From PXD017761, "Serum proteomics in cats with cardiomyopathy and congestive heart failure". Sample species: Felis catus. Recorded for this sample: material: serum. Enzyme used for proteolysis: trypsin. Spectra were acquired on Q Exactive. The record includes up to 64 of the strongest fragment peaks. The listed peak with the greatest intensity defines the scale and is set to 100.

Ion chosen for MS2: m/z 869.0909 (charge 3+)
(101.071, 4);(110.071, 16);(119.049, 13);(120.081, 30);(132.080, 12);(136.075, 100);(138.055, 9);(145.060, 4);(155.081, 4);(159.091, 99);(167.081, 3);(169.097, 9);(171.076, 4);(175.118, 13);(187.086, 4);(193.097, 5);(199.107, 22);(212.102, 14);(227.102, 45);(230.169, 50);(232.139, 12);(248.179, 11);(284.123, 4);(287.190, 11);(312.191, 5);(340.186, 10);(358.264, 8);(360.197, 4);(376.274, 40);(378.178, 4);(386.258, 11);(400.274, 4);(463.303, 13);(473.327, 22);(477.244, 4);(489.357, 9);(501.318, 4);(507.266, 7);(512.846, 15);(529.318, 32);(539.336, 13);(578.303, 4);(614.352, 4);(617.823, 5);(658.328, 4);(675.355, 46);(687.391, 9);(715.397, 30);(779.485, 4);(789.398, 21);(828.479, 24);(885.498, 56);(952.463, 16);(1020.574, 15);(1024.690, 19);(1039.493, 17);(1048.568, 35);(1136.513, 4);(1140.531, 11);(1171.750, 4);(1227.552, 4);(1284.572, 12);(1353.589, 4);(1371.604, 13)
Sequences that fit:
1. [TMT6plex]-GLEWLGYWSGSTSYNPAFQGR (prob. 99%)
PTMs: a TMT 6/10/11-plex tag on the N-terminus
Formula: C118[13C]4H170N29[15N]O34
Calculated mass: 2604.2600 Da
Cleavages seen: 17 of 20
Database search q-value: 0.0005
Protein: IgH variable region (A0A291NGX4)
Residues: 64-84
Neutral mass: 2604.251 Da
Order taken from the database: W8-S11
Annotated peaks:
- 101.071: imm(Q)
- 120.081: imm(F)
- 136.075: imm(Y)
- 145.060: int. SG
- 159.091: imm(W)
- 169.097: int. PA
- 175.118: y1
- 212.102: int. NP
- 230.169: whole tag
- 232.139: y2
- 287.190: b1
- 360.197: y3
- 400.274: b2
- 501.318: a3
- 507.266: y4
- 529.318: b3
- 578.303: y5
- 658.328: y6-NH3
- 675.355: y6
- 715.397: b4
- 789.398: y7
- 828.479: b5
- 885.498: b6
- 952.463: y8
- 1020.574: a7
- 1039.493: y9
- 1048.568: b7
- 1140.531: y10